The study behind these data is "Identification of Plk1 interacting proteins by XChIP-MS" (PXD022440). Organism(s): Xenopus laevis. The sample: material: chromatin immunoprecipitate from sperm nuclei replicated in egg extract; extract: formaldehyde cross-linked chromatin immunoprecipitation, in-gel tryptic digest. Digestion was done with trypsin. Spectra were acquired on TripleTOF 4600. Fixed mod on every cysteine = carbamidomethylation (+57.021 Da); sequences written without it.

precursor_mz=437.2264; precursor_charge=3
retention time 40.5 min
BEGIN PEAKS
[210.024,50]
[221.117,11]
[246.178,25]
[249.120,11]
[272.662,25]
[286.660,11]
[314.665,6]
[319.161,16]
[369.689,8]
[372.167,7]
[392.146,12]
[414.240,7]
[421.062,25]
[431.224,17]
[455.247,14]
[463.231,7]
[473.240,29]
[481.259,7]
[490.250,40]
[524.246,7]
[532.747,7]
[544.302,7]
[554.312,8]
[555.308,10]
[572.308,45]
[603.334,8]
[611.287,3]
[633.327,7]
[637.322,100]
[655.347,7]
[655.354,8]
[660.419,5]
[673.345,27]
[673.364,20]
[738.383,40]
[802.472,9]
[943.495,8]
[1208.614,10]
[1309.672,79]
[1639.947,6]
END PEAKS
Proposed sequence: TGKGEVTFEDVK, 99%
Mods: none | Monoisotopic mass: 1308.6561 Da | Bond coverage: 6 of 11 | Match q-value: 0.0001 | Observed mass: 1308.657 Da | Order taken from the database: G2-E5, E9-D10, V11-K12
Peak assignments: 246.178 y2, 286.660 b6^2+, 319.161 y5^2+, 369.689 y6^2+, 392.146 internal FED, 431.224 p-H2O^3+, 473.240 b5, 490.250 y4, 532.747 b10^2+, 572.308 b6, 637.322 y5, 655.347 b7-H2O, 673.345 b7, 1208.614 y11